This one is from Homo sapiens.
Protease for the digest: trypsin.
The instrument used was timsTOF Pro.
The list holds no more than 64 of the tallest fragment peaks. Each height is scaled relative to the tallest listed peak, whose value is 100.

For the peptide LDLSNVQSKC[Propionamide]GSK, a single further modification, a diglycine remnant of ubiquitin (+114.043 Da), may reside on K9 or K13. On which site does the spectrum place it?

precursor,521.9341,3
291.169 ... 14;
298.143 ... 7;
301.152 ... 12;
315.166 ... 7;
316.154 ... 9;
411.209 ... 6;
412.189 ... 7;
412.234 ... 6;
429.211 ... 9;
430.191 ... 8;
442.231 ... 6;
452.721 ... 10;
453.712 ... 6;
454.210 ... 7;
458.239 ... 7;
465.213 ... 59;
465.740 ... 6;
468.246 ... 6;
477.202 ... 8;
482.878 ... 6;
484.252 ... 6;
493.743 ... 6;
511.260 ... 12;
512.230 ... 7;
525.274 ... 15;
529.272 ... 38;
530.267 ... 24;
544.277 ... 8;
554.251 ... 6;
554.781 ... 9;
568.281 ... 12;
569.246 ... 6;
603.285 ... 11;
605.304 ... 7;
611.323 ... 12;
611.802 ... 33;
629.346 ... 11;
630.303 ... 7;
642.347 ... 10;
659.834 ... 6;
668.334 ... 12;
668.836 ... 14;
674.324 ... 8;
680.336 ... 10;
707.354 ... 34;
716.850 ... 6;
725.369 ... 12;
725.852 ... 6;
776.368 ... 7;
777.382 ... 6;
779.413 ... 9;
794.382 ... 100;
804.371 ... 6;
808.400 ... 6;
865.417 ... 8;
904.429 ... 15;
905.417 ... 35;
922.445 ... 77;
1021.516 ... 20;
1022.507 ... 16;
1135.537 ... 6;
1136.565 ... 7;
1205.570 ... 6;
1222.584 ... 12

The peptide is LDLSNVQSK[GG]C[Propionamide]GSK; the site is K9. The modification must be on K9, not on K13, to fit y3 at 291.169 and y4 at 465.213.

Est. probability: 85%
Fragment matches:
ion	m/z
y3	291.17
y4	465.21
y5	707.35
y6	794.38
y7	922.45
y8	1021.52
y8++	511.26
y9++	568.28
y10	1222.58
y10++	611.80
y11++	668.33
y12++	725.85
b6	642.35
y6-H2O	776.37
y7-H2O	904.43
y7-NH3	905.42
y7-H2O++	452.72
y10-NH3	1205.57
y10-NH3++	603.29
y11-NH3++	659.83
y12-H2O++	716.85
b5-H2O	525.27
internal-SNV	301.15
internal-LSN	315.17
internal-SNVQ	429.21
internal-DLSN	430.19
internal-QSK[GG]	458.24
y11++ isotope	668.84